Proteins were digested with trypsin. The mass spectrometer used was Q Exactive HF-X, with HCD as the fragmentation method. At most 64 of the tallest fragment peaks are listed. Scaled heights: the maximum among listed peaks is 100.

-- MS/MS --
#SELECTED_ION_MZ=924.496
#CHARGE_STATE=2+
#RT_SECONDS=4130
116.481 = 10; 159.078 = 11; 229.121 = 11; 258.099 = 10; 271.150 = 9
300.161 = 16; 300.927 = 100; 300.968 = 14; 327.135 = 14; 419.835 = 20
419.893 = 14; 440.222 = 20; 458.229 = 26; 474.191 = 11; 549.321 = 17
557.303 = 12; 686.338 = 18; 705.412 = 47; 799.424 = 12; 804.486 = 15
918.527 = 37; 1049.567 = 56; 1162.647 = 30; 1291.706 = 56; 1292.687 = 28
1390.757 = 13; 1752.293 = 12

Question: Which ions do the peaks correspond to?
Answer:
- y4, 549.321
- y6 +GV, 705.412
- y7 +V, 804.486
- y8 +N, 918.527
- y9 +M, 1049.567
- y10 +L, 1162.647
- y11 +E, 1291.706
- y12 +V, 1390.757
- b2 +SA, 159.078
- b5 +LDA, 458.229
- b6 +V, 557.303
- b7 +E, 686.338
- b8 +L, 799.424
- b5-18, 440.222
- internal LD, 229.121
- internal ALD, 300.161

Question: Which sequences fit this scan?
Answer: SALDAVELMNVGVNFLR [90%]

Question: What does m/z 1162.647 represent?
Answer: Peak at m/z 1162.647, assigned y10: the last 10 residues (LMNVGVNFLR), charge 1+.

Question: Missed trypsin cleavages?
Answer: None present.

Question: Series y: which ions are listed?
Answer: y4, y6, y7, y8, y9, y10, y11 and y12.